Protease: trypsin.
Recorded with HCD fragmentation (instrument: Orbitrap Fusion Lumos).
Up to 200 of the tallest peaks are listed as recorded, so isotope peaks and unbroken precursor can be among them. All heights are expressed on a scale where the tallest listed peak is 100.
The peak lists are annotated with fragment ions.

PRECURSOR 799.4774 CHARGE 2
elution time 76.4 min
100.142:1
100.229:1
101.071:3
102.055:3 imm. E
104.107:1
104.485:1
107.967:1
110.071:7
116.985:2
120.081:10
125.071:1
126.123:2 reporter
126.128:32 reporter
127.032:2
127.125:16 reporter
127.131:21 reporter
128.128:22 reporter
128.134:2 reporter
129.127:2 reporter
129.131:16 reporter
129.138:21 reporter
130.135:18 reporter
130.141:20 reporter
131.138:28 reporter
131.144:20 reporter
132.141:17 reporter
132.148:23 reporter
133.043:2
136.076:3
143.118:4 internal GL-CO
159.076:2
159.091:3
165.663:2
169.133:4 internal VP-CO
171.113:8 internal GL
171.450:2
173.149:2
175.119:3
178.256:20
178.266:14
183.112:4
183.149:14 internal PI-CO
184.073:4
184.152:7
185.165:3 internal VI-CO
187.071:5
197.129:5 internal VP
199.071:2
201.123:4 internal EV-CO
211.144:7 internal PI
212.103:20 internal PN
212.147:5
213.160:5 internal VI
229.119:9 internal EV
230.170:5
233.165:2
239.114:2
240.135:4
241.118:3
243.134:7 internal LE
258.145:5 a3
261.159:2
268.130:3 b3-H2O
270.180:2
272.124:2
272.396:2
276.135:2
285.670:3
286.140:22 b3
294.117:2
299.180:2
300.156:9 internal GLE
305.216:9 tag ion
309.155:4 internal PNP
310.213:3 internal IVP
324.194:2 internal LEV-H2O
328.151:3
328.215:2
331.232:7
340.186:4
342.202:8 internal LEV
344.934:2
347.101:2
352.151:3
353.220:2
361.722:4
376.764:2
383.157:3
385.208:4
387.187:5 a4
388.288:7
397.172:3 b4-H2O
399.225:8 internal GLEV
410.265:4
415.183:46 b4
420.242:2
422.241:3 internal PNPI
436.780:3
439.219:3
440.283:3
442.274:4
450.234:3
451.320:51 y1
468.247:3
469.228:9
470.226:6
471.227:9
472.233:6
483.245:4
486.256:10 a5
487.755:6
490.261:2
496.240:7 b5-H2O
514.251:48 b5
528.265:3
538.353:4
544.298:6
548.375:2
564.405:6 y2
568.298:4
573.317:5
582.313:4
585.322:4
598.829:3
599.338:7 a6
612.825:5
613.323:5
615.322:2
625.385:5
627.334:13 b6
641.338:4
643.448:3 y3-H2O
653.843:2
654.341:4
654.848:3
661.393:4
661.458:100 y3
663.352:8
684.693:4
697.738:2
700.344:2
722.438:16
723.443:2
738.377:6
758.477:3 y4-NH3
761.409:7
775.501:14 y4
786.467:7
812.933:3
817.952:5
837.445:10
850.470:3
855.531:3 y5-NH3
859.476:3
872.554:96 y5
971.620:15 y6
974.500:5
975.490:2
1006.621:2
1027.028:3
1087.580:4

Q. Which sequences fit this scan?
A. DGLEVIVPNPIK(+304.21)
Confidence: confident, 98%

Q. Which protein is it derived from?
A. Titin (Ttn, A2ASS6), residues 15191 to 15202.

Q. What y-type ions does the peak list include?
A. y1, y2, y3, y4, y5 and y6.

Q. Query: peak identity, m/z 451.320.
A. mz=451.320; ion=y1; description=the last residue (K), charge 1+

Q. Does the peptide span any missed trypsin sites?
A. No.